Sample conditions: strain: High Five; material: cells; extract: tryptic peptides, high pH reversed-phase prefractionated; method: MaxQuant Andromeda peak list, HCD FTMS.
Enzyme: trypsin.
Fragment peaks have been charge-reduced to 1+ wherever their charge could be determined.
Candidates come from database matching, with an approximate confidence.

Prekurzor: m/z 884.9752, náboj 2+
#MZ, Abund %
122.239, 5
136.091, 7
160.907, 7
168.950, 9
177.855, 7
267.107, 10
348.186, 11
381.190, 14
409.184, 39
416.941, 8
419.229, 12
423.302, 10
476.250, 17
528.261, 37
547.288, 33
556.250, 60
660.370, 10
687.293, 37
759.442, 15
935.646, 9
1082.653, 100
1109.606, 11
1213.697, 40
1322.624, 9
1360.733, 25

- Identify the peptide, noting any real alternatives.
  #1 AAEHFMPLIVIAGAGGSK	99%

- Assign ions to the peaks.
  348.19 [y4]; 419.23 [y5]; 476.25 [y6]; 547.29 [y7]; 660.37 [y8]; 759.44 [y9]; 1082.65 [y12]; 1213.70 [y13]; 409.18 [b4]; 556.25 [b5]; 687.29 [b6]; 381.19 [a4]; 528.26 [a5]

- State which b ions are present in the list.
  b4, b5 and b6.